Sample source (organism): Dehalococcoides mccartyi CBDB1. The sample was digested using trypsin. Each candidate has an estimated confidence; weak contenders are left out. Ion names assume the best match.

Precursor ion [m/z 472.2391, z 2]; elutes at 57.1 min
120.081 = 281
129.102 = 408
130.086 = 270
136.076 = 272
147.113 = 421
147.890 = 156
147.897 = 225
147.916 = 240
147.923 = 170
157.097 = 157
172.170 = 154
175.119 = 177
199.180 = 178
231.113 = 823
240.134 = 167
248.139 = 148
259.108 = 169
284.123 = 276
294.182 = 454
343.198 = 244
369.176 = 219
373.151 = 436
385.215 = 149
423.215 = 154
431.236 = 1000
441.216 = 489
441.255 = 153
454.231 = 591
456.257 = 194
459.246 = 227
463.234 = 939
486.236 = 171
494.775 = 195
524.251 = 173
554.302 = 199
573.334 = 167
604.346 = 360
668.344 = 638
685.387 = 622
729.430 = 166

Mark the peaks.
147.113  y1+ +K
294.182  y2+ +F
441.216  y3+ +M[Oxidation]
554.302  y4+ +L
668.344  y5+ +N
129.102  y1-H2O+
130.086  y1-NH3+
604.346  y5-CH4SO+
259.108  b2-NH3+
373.151  b3-NH3+
486.236  b4-NH3+
248.139  a2+
463.234  precursor-H2O++
120.081  F immonium

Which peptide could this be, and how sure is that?
QFNLM[Oxidation]FK (secure)

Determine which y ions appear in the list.
y1, y2, y3, y4 and y5.

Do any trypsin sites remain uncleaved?
None present.

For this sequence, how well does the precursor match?
The error is +0.3 ppm relative to the theoretical m/z of 472.2389.